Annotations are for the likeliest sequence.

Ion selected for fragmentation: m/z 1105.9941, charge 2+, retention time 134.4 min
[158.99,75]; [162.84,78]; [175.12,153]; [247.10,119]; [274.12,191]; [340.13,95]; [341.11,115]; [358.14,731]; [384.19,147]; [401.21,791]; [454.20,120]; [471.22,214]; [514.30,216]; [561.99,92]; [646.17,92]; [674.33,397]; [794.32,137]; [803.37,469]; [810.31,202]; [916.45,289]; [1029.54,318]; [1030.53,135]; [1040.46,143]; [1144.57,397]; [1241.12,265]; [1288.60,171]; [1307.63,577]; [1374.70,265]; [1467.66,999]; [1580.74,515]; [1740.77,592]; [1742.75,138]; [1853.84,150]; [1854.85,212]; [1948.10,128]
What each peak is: y1 (175.12), internal LC[+57.0215] (274.12), b3-H2O (340.13), b3-NH3 (341.11), b3 (358.14), y3-NH3 (384.19), y3 (401.21), b4 (471.22), y4 (514.30), y5 (674.33), y6 (803.37), y7 (916.45), y8 (1029.54), y16-NH3(2+) (1040.46), y9 (1144.57), y10 (1307.63), y11 (1467.66), y12 (1580.74), y13 (1740.77), y14 (1853.84), y14 isotope (1854.85)
Candidates, best first:
  NDQLC[+57.0215]LC[+57.0215]YDLLEC[+57.0215]LPER (99%)
Modifications: carbamidomethylation on C5, carbamidomethylation on C7 and carbamidomethylation on C13 | Calculated monoisotopic mass: 2209.9806 Da | Intensity explained: 79% | Bond coverage: 13 of 16 | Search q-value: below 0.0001 | Observed mass: 2209.974 Da | Order not shown by the fragments: N1-Q3, P15-E16

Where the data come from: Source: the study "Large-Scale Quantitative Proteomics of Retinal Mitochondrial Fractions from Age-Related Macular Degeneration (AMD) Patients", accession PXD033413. Origin (species): Homo sapiens. The sample: material: retinal pigment epithelium, organelle-enriched fraction; clinical group: early AMD (Minnesota Grading System stage 2). The protein sample was treated with trypsin for digestion. The peptides were measured on Orbitrap Fusion Lumos.